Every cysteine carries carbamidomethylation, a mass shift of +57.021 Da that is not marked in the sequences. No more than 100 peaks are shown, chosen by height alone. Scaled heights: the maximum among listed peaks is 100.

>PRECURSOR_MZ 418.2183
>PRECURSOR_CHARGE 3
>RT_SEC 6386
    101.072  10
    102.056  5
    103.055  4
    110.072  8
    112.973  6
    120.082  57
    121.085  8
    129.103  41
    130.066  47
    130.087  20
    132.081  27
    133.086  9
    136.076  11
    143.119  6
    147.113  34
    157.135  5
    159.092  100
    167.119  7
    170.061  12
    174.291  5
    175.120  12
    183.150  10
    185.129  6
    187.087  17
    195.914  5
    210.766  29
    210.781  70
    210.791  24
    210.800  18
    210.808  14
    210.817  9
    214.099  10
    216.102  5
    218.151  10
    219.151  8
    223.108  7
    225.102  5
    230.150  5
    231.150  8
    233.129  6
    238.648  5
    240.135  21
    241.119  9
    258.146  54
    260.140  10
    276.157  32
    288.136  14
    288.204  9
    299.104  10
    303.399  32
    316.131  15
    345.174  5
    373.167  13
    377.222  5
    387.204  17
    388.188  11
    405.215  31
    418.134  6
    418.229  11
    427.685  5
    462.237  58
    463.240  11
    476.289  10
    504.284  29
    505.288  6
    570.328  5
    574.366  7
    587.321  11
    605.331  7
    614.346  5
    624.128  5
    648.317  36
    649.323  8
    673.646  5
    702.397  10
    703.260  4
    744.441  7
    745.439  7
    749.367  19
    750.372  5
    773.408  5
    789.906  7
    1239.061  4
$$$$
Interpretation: KEFVTWWEK
Match confidence: confident
Next best: nothing close
Calculated mass: 1251.6288 Da
Error: +3.4 ppm
Explained intensity: 56%
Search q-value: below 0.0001
Protein match: NADH dehydrogenase [ubiquinone] 1 beta subcomplex subunit 9 (ND-B22, Q9VJZ4)
Protein positions: 123-131
Species: Drosophila melanogaster
Observed mass: 1251.633 Da
Residues whose order the peaks leave open: K1-E2
Fragment annotation:
102.06  imm. E
120.08  imm. F
121.09  imm. F isotope
129.10  y1-H2O
130.09  y1-NH3
147.11  y1
159.09  imm. W
223.11  y3-NH3++
230.15  a2
240.14  b2-H2O
241.12  b2-NH3
258.15  b2
260.14  internal TW-CO
276.16  y2
288.14  internal TW
316.13  internal WE
345.17  internal WW-CO
373.17  internal WW
377.22  a3
387.20  b3-H2O
388.19  b3-NH3
405.22  b3
462.24  y3
463.24  y3 isotope
476.29  a4
504.28  b4
505.29  b4 isotope
587.32  b5-H2O
605.33  b5
648.32  y4
649.32  y4 isotope
749.37  y5
750.37  y5 isotope
773.41  b6-H2O

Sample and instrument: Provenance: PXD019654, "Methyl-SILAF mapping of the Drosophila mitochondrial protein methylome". Species sampled: Drosophila melanogaster. Protease for the digest: trypsin. The technique used to fragment the peptides was HCD.